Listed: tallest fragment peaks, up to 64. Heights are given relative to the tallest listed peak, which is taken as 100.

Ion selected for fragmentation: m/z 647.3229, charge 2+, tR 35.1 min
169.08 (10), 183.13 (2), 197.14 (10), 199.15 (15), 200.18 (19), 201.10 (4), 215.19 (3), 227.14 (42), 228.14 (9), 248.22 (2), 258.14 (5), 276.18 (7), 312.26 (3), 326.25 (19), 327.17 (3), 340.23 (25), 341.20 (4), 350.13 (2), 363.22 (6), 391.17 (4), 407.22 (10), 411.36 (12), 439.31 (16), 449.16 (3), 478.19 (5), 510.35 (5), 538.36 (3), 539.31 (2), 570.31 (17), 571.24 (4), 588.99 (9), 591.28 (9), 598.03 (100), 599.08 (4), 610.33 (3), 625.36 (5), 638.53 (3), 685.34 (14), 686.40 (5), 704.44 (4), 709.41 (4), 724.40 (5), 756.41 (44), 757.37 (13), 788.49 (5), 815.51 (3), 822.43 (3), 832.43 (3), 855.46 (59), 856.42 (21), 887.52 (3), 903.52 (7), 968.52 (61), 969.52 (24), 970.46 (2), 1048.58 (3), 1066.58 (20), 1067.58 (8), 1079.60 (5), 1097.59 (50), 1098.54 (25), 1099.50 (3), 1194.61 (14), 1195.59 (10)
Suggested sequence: VPEIVADYMEK
Reliability: near certain
Error: -0.8 ppm | Matched intensity: 71% | Bonds covered: 9 of 10 | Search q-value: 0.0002 | Neutral mass: 1292.631 Da | Residues the ladder does not order: E10-K11
Annotated peaks: 598.03 (y10^2) | 968.52 (y8) | 855.46 (y7) | 1097.59 (y9) | 756.41 (y6) | 1098.54 (y9 isotope) | 969.52 (y8 isotope) | 856.42 (y7 isotope) | 326.25 (b3) | 570.31 (y4) | 439.31 (b4) | 685.34 (y5) | 1194.61 (y10) | 757.37 (y6 isotope) | 411.36 (a4) | 197.14 (b2) | 169.08 (a2) | 1195.59 (y10 isotope) | 407.22 (y3) | 588.99 (y10-H2O^2) | 276.18 (y2) | 510.35 (a5) | 258.14 (y2-H2O) | 686.40 (y5 isotope) | 724.40 (b7) | 1079.60 (y9-H2O) | 571.24 (y4 isotope) | 638.53 (precursor-H2O^2) | 887.52 (b8) | 538.36 (b5)

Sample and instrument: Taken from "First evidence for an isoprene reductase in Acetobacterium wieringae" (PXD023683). Experimental condition: organism: enrichment culture (Acetobacterium wieringae and Comamonas sp.); material: cells; medium: H2/bicarbonate minimal medium; treatment: isoprene; time: 10 days. The proteins underwent trypsin digestion. Tandem mass spectra were obtained on Orbitrap Fusion Lumos by means of HCD fragmentation. Fragments were measured at unit resolution, so match them within 0.5 m/z.